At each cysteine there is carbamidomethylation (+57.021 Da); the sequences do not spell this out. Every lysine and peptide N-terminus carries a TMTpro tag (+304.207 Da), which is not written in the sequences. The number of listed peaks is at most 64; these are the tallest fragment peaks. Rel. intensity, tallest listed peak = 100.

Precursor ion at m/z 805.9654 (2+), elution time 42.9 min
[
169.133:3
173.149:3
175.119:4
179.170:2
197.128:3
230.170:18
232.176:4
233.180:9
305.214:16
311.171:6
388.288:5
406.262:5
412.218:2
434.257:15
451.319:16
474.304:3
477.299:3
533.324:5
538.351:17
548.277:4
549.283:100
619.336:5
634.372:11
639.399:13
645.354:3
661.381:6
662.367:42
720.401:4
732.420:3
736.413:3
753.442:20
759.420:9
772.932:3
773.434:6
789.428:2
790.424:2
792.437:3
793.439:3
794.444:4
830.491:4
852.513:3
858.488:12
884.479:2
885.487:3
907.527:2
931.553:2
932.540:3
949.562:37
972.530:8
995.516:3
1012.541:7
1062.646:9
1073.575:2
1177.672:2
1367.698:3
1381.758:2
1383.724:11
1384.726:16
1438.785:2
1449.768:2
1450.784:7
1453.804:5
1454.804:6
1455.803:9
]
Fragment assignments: 169.133 int. PV-CO, 197.128 int. PV, 305.214 tag ion, 311.171 int. PVN, 406.262 a1, 412.218 int. PVNT, 434.257 b1, 451.319 y1, 538.351 y2, 549.283 b2, 634.372 a3, 639.399 y3, 662.367 b3, 736.413 y4-NH3, 753.442 y4, 759.420 b4, 830.491 a5, 852.513 y5, 858.488 b5, 931.553 y6-H2O, 932.540 y6-NH3, 949.562 y6, 972.530 b6, 1062.646 y7, 1073.575 b7, 1177.672 y8
Match: EDLPVNTSK - 99%
PTMs: only the fixed ones
Backbone bonds with an ion: 8 of 8
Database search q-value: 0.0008
Source protein: Protein LYRIC (MTDH, Q86UE4)
Protein positions: 471-479
Measured neutral mass: 1609.916 Da

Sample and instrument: The sample comes from Homo sapiens. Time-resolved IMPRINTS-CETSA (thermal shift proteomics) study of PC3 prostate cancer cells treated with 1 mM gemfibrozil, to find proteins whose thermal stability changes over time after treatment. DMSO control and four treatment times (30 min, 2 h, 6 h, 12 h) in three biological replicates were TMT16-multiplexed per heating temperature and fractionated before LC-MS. Experimental condition: strain: PC3; fraction: 7. Protein digestion was performed with trypsin. For these measurements the instrument was Q Exactive and fragmentation was done by HCD.